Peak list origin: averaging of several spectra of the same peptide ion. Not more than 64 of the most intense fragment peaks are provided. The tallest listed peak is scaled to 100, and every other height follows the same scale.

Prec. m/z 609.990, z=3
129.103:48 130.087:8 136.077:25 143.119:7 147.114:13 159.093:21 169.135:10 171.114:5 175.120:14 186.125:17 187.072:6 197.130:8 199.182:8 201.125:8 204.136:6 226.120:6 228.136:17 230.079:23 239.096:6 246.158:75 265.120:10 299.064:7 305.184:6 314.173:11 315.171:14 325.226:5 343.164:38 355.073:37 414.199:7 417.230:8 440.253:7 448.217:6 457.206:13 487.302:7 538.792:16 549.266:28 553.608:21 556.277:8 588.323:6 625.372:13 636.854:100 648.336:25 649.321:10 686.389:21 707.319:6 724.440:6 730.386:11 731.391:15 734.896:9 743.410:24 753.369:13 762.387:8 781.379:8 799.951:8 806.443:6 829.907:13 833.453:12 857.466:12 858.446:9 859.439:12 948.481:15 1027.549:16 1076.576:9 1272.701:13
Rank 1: [Carbamyl]-ADLNVPVKDGKVTSDAR [0.99]
Modified residues: carbamylation on the N-terminus | Formula: C76H130N24O28 | Theoretical neutral mass: 1826.9486 Da | Intensity explained: 60% | Bond coverage: 14 of 16 | Stretches of unproven order: G10-K11, S14-D15
Fragment assignments: y(1) +R = 175.12, y(2) +A = 246.16, y(4) +SD = 448.22, y(5) +T = 549.27, y(6) +V = 648.34, y(8) +GK = 833.45, y(8)^2 = 417.23, y(9) +D = 948.48, y(10) +K = 1076.58, y(10)^2 = 538.79, y(11)^2 +V = 588.32, y(12) +P = 1272.70, y(12)^2 = 636.85, y(13)^2 +V = 686.39, y(14)^2 +N = 743.41, y(15)^2 +L = 799.95, y(16)^2 +D = 857.47, b(2) +[Carbamyl]-AD = 230.08, b(3) +L = 343.16, b(4) +N = 457.21, b(5) +V = 556.28, y(14)-NH3^2 = 734.90, a(3) = 315.17, int. VP-CO = 169.14, int. GK = 186.13, int. DA = 187.07, int. VP = 197.13, int. VT = 201.13, int. LN = 228.14, int. PVK = 325.23, int. PVKD = 440.25, int. PVKDGK = 625.37

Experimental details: Species: Escherichia coli. Precursors were fragmented using HCD.